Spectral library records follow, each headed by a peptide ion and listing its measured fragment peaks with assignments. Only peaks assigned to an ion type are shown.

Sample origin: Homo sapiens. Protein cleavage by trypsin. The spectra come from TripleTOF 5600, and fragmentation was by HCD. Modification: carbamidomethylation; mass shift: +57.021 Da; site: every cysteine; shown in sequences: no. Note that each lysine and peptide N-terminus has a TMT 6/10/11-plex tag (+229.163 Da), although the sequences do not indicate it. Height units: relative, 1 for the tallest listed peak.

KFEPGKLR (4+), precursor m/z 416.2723
[
120.081	0.153 (F immonium)
158.092	0.117 (y1-NH3)
175.119	0.462 (y1)
230.170	1.000 (tag ion)
271.176	0.053 (y2-NH3)
294.218	0.089 (b1^2)
367.753	0.084 (b2^2)
400.272	0.326 (y5^2)
432.274	0.235 (b3^2)
458.964	0.063 (b6^3)
512.340	0.084 (internal-PGK)
782.509	0.063 (y5-NH3)
799.536	0.087 (y5)
]
Confidence in the match: 0.99

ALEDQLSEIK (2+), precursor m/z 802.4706
[
215.139	0.024 (internal-LE-CO)
230.171	1.000 (tag ion)
243.134	0.042 (internal-LE)
244.093	0.049 (internal-DQ)
273.213	0.235 (a1)
301.208	0.381 (b1)
358.164	0.023 (internal-LED)
376.277	0.248 (y1)
386.298	0.078 (a2)
414.292	0.163 (b2)
489.361	0.101 (y2)
515.338	0.041 (a3)
543.335	0.118 (b3)
618.401	0.035 (y3)
658.362	0.423 (b4)
705.433	0.078 (y4)
758.425	0.075 (a5)
786.420	0.161 (b5)
818.519	0.033 (y5)
871.510	0.033 (a6)
899.501	0.055 (b6)
946.576	0.026 (y6)
968.526	0.025 (b7-H2O)
986.537	0.038 (b7)
]
Confidence in the match: 0.99

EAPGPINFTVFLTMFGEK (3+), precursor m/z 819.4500
[
120.081	0.579 (F immonium)
230.170	0.687 (tag ion)
359.212	0.149 (b1)
376.277	0.292 (y1)
430.251	0.457 (b2)
505.315	0.115 (y2)
562.340	0.431 (y3)
584.327	1.000 (b4)
709.408	0.214 (y4)
794.466	0.358 (b6)
908.504	0.334 (b7)
]
Confidence in the match: 0.99

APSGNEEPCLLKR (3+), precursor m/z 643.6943
[
112.087	0.028 (R-NH3 immonium)
158.092	0.042 (y1-NH3)
175.119	0.214 (y1)
230.170	1.000 (tag ion)
273.213	0.208 (a1)
301.208	0.179 (b1)
356.158	0.029 (internal-PSGN)
371.178	0.036 (internal-PCL)
485.293	0.041 (b3)
508.319	0.125 (y6^2)
515.350	0.037 (y2-NH3)
542.313	0.051 (b4)
628.434	0.042 (y3-NH3)
656.356	0.101 (b5)
757.406	0.045 (y11-H2O^2)
785.400	0.058 (b6)
814.935	0.062 (y12^2)
841.512	0.035 (internal-PCLLK)
914.437	0.062 (b7)
998.604	0.054 (y6-NH3)
1015.628	0.120 (y6)
]
Confidence in the match: 0.99

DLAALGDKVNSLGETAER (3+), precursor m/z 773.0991
[
158.093	0.048 (y1-NH3)
175.119	0.266 (y1)
230.171	1.000 (tag ion)
287.136	0.034 (y2-NH3)
345.199	0.400 (b1)
430.287	0.099 (a2)
458.284	0.189 (b2)
476.249	0.069 (y4)
529.321	0.229 (b3)
572.366	0.045 (a4)
600.361	0.208 (b4)
621.878	0.051 (b8^2)
662.315	0.077 (y6)
713.443	0.057 (b5)
716.910	0.038 (y11^2)
728.444	0.055 (b10^2)
862.438	0.039 (y8)
885.495	0.091 (b7)
963.541	0.033 (b15-NH3^2)
976.484	0.054 (y9)
1075.551	0.032 (y10)
]
Confidence in the match: 0.99